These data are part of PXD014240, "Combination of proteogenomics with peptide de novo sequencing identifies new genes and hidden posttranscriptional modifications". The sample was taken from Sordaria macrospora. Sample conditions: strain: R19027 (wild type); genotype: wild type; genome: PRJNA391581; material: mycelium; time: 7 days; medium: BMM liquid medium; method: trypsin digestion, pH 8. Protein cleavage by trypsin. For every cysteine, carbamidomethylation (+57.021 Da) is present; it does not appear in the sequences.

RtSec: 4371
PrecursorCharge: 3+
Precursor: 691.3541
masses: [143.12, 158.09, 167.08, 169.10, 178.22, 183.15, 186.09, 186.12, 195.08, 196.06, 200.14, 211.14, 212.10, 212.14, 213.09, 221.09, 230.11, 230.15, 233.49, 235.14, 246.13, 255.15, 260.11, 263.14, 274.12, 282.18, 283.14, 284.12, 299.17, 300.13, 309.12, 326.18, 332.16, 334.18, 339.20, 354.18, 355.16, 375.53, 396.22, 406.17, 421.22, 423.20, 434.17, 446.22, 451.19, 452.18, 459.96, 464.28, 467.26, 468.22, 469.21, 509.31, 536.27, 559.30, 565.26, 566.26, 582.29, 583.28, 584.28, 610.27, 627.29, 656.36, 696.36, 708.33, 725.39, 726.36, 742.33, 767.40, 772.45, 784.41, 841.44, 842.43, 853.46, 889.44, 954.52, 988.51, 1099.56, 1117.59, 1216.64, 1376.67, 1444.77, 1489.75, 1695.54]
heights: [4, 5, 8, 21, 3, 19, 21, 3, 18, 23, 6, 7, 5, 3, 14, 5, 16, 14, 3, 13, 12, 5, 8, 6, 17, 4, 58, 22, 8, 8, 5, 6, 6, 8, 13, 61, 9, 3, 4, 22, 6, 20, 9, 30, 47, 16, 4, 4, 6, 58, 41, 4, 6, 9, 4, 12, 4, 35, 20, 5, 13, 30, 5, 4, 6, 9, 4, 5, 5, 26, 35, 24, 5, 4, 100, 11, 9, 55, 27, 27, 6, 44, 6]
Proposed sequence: TKTDPIQGLYVCLPANANP (prob. 0.99)
Modified residues: only the fixed ones
Calculated mass: 2071.0408 Da
Precursor error: -0.2 ppm
Bond coverage: 11 of 18
From protein: Uncharacterized protein (SMACR_07978, A0A8S8ZTL5)
Location: 95-113
Protein's organism: Sordaria macrospora
Precursor neutral mass: 2071.040 Da
Residues the ladder does not order: T1-K2, T3-D4, P5-I6, P14-A17, N18-P19
Marked peaks: 230.11 = y(2) | 583.28 = y(6) | 696.36 = y(7) | 230.15 = b(2) | 446.22 = b(4) | 656.36 = b(6) | 784.41 = b(7) | 841.44 = b(8) | 421.22 = b(8) 2+ | 954.52 = b(9) | 1117.59 = b(10) | 559.30 = b(10) 2+ | 1216.64 = b(11) | 1376.67 = b(12) | 1489.75 = b(13) | 212.10 = y(2)-H2O | 213.09 = y(2)-NH3 | 283.14 = y(3)-H2O | 284.12 = y(3)-NH3 | 469.21 = y(5)-NH3 | 566.26 = y(6)-NH3 | 212.14 = b(2)-H2O | 263.14 = b(5)-H2O 2+ | 767.40 = b(7)-NH3 | 1099.56 = b(10)-H2O | 158.09 = int. QG-CO | 169.10 = int. PA | 183.15 = int. PI-CO | 186.09 = int. QG | 211.14 = int. PI | 246.13 = int. CL-CO | 260.11 = int. VC | 274.12 = int. CL | 282.18 = int. LPA | 299.17 = int. IQG | 300.13 = int. NAN | 334.18 = int. GLY | 339.20 = int. PIQ | 354.18 = int. PANA | 396.22 = int. PIQG | 468.22 = int. PANAN | 509.31 = int. PIQGL